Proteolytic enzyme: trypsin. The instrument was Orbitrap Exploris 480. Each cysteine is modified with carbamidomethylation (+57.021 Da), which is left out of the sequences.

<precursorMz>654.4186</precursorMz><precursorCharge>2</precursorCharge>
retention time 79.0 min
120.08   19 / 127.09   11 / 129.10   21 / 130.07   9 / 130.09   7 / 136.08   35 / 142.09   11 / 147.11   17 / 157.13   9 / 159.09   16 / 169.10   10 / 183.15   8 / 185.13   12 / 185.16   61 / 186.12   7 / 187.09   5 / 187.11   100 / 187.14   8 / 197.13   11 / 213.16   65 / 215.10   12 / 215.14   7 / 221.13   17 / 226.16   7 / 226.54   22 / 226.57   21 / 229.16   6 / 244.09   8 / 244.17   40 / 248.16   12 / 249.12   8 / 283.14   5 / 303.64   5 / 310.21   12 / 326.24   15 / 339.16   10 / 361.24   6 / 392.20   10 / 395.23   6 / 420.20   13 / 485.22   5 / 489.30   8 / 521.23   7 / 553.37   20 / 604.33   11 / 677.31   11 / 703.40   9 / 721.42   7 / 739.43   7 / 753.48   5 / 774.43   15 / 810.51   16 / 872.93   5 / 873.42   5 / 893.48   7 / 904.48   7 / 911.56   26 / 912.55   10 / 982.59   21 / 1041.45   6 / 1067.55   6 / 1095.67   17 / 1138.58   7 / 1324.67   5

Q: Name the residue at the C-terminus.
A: Lysine, written K.

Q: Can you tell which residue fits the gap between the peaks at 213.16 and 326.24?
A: Subtraction gives 113.08, which matches the residue mass of leucine or isoleucine (L/I) (113.08).

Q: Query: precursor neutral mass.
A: First m/z − 1.00728, then × 2: 1306.823 Da.

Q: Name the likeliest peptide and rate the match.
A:
1) LVLATGSLPVIPK 0.99

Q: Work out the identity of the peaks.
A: 213.16 [b2], 185.16 [a2], 244.17 [y2], 911.56 [y9], 129.10 [y1-18], 982.59 [y10], 553.37 [y5], 147.11 [y1], 1095.67 [y11], 810.51 [y8], 326.24 [b3], 310.21 [int(LPV)], 130.09 [y1-17], 226.16 [y2-18], 753.48 [y7]
Looks chimeric with: DVPANHWAYEAVDQLTK [z=3] - 215.10 [b2], 248.16 [y2], 361.24 [y3], 489.30 [y4], 604.33 [y5], 703.40 [y6], 774.43 [y7]